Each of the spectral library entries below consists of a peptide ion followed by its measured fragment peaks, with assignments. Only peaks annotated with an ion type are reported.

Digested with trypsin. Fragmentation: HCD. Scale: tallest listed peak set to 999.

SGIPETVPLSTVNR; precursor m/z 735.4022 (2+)
173.128 31 int. TV-CO
175.119 59 y1
199.107 143 int. PE-CO
201.123 21 int. TV
227.102 263 int. PE
258.143 39 b3
310.139 170 int. PET-H2O
328.149 295 int. PET
355.197 32 b4
393.726 39 y7 2+
399.222 89 int. PLST
427.218 101 int. PETV
489.280 21 y4
576.312 37 y5
597.826 50 y11-H2O 2+
606.831 111 y11 2+
689.391 21 y6
769.421 29 y7-NH3
786.445 999 y7
885.516 95 y8
986.561 181 y9
1115.604 70 y10
1212.656 240 y11
Confidence: 99%

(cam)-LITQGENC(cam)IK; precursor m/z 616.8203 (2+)
86.097 505 imm L/I
101.071 104 imm Q
129.102 198 y1-H2O
130.087 77 y1-NH3
143.118 999 a1
147.113 122 y1
187.144 45 int. IT-CO
215.139 51 int. IT
230.113 69 int. TQ
256.202 615 a2
284.196 90 b2
420.229 41 y3
534.271 42 y4
720.333 109 y6
848.388 36 y7
949.440 288 y8
1062.525 48 y9
Confidence: 90%

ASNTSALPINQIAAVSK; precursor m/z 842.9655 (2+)
129.102 78 y1-H2O
198.087 65 int. NT-H2O
216.097 148 int. NT
234.144 178 y2
243.109 55 int. NQ
273.119 56 b3
285.119 85 int. SNT-H2O
303.129 84 int. SNT
325.186 95 int. PIN
333.212 72 y3
356.155 135 b4-H2O
374.166 135 b4
404.249 86 y4
443.186 144 b5-H2O
453.245 201 int. PINQ
475.287 143 y5
514.224 235 b6-H2O
532.233 101 b6
566.329 177 int. PINQI
588.373 58 y6
627.308 102 b7-H2O
628.295 112 b7-NH3
637.367 102 int. PINQIA
830.471 84 y8
1040.608 999 y10
1153.696 182 y11
1224.726 122 y12
1311.759 101 y13
Confidence: 99%